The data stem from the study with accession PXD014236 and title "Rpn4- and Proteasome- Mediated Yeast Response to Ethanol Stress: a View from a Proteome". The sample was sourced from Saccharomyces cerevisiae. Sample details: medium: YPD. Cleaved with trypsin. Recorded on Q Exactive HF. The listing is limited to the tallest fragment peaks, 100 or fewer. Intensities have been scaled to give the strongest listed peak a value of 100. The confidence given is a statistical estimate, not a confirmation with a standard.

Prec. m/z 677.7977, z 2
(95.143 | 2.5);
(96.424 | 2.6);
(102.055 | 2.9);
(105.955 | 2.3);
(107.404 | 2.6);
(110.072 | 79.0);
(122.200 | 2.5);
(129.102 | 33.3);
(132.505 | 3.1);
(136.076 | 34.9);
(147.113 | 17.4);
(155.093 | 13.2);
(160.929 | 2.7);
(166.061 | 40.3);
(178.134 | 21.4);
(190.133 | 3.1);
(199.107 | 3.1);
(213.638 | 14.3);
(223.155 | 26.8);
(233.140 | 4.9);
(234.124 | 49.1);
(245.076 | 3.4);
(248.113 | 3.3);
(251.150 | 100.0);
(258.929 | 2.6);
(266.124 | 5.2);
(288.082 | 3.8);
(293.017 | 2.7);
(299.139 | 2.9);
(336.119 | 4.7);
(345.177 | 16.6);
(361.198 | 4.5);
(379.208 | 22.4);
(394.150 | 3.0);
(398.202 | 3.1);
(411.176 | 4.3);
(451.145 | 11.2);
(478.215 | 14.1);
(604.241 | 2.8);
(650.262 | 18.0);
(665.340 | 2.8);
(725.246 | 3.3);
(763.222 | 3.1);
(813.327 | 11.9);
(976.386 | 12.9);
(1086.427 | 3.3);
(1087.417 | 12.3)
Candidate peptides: {"LHQYYGDDESK": 0.99}
Modified residues: none
Formula: C59H83N15O22
Calculated monoisotopic mass: 1353.5837 Da
Share of listed intensity explained: 69%
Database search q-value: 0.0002
Protein match: Fatty acid synthase subunit beta (FAS1, P07149)
Taxon: Saccharomyces cerevisiae
Neutral mass: 1353.581 Da
What each peak is: 147.113 = y1 +K | 478.215 = y4 +DES | 650.262 = y6 +GD | 813.327 = y7 +Y | 976.386 = y8 +Y | 251.150 = b2 +LH | 379.208 = b3 +Q | 129.102 = y1-H2O | 345.177 = y3-H2O | 1086.427 = y9-H2O | 1087.417 = y9-NH3 | 233.140 = b2-H2O | 361.198 = b3-H2O | 223.155 = a2 | 245.076 = int. DE | 266.124 = int. HQ | 288.082 = int. GDD | 336.119 = int. YGD | 451.145 = int. YGDD | 102.055 = immonium E | 110.072 = immonium H | 136.076 = immonium Y